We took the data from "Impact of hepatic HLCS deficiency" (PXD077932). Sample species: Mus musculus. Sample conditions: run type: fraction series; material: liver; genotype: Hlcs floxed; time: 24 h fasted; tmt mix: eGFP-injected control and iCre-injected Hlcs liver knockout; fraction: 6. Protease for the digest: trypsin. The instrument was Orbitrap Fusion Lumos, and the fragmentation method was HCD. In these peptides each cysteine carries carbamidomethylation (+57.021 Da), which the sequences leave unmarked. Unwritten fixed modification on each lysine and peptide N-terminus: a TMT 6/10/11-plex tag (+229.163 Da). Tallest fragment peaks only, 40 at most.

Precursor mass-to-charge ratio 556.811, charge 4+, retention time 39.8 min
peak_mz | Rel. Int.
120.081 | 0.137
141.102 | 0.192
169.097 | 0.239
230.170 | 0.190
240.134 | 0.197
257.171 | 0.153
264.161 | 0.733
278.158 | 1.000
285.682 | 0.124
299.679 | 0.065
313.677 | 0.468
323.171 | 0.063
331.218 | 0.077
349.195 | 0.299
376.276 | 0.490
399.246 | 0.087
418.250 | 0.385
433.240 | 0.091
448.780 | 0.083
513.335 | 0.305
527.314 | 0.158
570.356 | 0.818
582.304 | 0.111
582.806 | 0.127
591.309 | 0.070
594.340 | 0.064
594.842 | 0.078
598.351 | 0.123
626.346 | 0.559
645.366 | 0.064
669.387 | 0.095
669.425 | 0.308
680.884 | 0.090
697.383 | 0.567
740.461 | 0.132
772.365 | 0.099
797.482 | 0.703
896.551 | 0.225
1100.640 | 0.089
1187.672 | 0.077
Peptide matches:
1) TSHAAPAATSGFVGAVGHK (99%)
Modified residues: only the fixed ones
Elemental formula: C93[13C]8H160N26[15N]2O28
Calculated monoisotopic mass: 2223.2166 Da
Explained intensity: 89%
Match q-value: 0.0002
Species: Mus musculus
Measured neutral mass: 2223.215 Da
Order taken from the database: P6-A7, A8-T9
Fragment matches: 120.081 (F immonium), 141.102 (int AP-CO), 169.097 (int AP), 230.170 (intact tag), 240.134 (int AAP), 257.171 (y2 2+), 278.158 (b3 2+), 285.682 (y3 2+), 313.677 (b4 2+), 331.218 (b1), 349.195 (b5 2+), 376.276 (y1), 399.246 (y6 2+), 418.250 (b2), 433.240 (b7 2+), 448.780 (y7 2+), 513.335 (y2), 527.314 (a3), 570.356 (y3), 582.304 (b11-H2O 2+), 582.806 (b11-H2O 2+ 13C), 591.309 (b11 2+), 594.340 (y10 2+), 594.842 (y10 2+ 13C), 598.351 (a4), 626.346 (b4), 669.387 (a5), 669.425 (y4), 697.383 (b5), 740.461 (y5), 797.482 (y6), 896.551 (y7), 1100.640 (y9), 1187.672 (y10)